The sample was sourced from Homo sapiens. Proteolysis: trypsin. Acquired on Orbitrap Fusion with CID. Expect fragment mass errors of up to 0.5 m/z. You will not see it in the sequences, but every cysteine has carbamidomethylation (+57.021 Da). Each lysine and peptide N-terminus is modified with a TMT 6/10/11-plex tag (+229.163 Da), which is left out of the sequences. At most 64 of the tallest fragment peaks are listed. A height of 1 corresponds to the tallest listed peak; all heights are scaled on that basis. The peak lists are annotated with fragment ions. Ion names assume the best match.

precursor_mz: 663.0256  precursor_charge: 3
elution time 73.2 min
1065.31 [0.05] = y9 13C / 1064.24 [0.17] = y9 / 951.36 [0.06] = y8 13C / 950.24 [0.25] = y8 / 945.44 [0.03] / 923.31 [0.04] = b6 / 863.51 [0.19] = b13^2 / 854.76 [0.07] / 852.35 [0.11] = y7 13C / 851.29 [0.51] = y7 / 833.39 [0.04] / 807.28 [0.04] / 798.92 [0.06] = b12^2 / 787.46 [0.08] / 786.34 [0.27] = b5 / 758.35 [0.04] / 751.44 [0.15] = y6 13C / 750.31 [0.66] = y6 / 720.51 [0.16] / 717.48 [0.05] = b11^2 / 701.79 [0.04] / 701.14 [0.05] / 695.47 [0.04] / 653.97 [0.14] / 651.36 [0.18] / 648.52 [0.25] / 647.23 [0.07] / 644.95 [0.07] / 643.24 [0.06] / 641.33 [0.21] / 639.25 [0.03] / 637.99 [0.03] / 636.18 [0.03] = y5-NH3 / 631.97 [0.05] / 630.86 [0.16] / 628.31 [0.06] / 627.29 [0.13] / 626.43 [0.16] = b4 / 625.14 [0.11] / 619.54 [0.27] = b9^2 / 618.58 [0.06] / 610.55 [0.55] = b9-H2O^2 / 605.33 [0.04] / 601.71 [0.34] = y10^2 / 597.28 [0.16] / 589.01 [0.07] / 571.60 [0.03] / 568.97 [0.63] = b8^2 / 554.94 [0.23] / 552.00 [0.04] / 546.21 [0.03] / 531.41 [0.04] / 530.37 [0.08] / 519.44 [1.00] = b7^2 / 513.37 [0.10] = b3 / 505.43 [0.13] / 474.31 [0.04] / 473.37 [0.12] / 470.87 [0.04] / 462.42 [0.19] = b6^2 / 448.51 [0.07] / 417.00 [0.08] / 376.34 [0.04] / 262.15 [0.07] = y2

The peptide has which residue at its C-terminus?
That is arginine (R).

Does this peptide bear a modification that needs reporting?
Modifications to report: none.

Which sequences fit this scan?
- AIVLCHNVTPVYESR [0.99]

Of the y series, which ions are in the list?
y2, y6, y7, y8, y9 and y10.

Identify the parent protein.
Probable phospholipid-transporting ATPase IIB (ATP9B, O43861), residues 547 to 561.

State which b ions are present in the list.
b3, b4, b5, b6, b7, b8, b9, b11, b12 and b13.

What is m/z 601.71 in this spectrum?
The ion y10^2 gives the peak at m/z 601.71; it corresponds to the last 10 residues (HNVTPVYESR), charge 2+.